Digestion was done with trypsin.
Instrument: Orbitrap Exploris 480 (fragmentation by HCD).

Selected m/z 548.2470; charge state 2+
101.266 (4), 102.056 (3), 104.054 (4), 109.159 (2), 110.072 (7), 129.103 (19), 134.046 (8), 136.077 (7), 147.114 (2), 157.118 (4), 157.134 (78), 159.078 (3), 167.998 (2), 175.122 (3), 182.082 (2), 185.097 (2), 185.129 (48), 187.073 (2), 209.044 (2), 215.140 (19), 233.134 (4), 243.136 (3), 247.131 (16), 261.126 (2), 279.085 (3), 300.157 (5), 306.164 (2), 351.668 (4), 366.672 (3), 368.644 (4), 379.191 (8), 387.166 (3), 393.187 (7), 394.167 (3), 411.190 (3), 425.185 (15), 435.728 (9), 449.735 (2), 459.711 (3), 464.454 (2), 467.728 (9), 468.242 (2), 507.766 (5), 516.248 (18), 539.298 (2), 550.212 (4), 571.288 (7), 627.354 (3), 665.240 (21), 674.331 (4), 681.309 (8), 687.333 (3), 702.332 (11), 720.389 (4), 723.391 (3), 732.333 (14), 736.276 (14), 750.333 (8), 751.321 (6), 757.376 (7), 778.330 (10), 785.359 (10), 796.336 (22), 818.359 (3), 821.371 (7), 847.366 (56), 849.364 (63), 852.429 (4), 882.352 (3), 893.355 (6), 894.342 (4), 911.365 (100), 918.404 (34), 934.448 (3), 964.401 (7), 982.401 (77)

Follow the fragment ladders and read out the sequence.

In neutral form, the 2+ precursor at m/z 548.2470 has a mass of 1094.479 Da.

y ions: C-terminus first, starting mass water plus a proton (19.018):
y1 134.046: +115.028 = D
y2 247.131: +113.085 = L/I
y3 394.167: +147.036 = M(+15.99)
y5 681.309: +287.142 = perhaps M + R, or T + W (order unknown)
y6 796.336: +115.027 = D
y7 911.365: +115.029 = D
y8 982.401: +71.036 = A
What is left from the last y ion to MH+: 113.09 = L/I

b series, read from the N-terminus, beginning at a proton (1.007):
b2 185.129: +184.122 = perhaps A + L/I (order unknown)
b3 300.157: +115.028 = D
b5 571.288: +271.131 = perhaps D + R (order unknown)
b6 702.332: +131.044 = M
b7 849.364: +147.032 = M(+15.99)
From the end of the b ladder to the whole peptide (MH+, less water): 228.11 = perhaps D + L/I, or E + V, or M + P (order unknown)

From b 571.288, y 681.309 and the neutral mass: 156.10 = R

LADDRMM(ox)ID matches; calculated mass 1094.474 Da. Caveat: nothing in these steps tells L from I.

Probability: 0.99
Ions assigned: 104.054 [imm(M)] | 134.046 [y1] | 157.134 [a2] | 159.078 [internal AD-CO] | 185.129 [b2] | 187.073 [internal AD] | 233.134 [internal M(ox)I-CO] | 247.131 [y2] | 261.126 [internal M(ox)I] | 279.085 [internal MM(ox)] | 300.157 [b3] | 351.668 [b6^2+] | 387.166 [internal DDR] | 394.167 [y3] | 425.185 [b7^2+] | 516.248 [precursor-CH4SO^2+] | 550.212 [internal DRMM(ox)] | 571.288 [b5] | 674.331 [a6] | 681.309 [y5] | 702.332 [b6] | 732.333 [y6-CH4SO] | 778.330 [y6-H2O] | 796.336 [y6] | 821.371 [a7] | 847.366 [y7-CH4SO] | 849.364 [b7] | 893.355 [y7-H2O] | 894.342 [y7-NH3] | 911.365 [y7] | 918.404 [y8-CH4SO] | 982.401 [y8]